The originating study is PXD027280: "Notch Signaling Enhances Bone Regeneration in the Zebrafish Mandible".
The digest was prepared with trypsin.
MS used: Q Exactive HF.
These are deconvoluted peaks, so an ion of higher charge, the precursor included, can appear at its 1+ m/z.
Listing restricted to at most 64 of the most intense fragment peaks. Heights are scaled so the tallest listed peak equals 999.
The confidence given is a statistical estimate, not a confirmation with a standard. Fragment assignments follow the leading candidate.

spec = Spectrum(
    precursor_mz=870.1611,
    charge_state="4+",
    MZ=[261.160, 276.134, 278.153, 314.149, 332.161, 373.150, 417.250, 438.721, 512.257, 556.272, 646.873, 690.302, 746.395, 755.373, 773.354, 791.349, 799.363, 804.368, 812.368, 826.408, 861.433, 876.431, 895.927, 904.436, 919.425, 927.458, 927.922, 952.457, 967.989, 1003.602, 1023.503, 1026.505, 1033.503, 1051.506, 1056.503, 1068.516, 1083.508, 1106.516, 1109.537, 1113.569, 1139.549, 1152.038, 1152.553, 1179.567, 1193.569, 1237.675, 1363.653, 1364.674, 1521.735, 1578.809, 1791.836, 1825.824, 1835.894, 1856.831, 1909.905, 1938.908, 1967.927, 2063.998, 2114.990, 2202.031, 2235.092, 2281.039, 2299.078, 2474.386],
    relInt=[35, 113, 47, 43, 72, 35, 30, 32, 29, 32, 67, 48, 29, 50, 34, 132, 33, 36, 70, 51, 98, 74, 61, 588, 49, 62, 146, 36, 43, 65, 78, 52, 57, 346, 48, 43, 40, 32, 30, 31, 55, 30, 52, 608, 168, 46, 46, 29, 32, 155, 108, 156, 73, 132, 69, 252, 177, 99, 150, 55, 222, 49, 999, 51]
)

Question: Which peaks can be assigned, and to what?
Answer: 278.153 (y2+), 755.373 (y6+), 826.408 (y7+), 927.458 (y8+), 1056.503 (y9+), 1193.569 (y10+), 1521.735 (y14+), 927.922 (y17++), 1967.927 (y18+), 2202.031 (y20+), 2299.078 (y21+), 690.302 (b5+), 791.349 (b6+), 904.436 (b7+), 1051.506 (b8+), 1179.567 (b9+), 1363.653 (b11+), 2114.990 (b18+), 895.927 (y17-CH4SO++), 919.425 (y17-NH3++), 2281.039 (y21-H2O+), 773.354 (b6-H2O+), 1033.503 (b8-H2O+), 1938.908 (b16-H2O+), 1023.503 (a8+), 261.160 (int. LF), 276.134 (int. FQ), 314.149 (int. PSF-H2O), 332.161 (int. PSF)

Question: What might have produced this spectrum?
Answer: FRC[Carbamidomethyl]PETLFQPSFIGM[Oxidation]ESAGIHETAYNSIMK
P(correct): 95%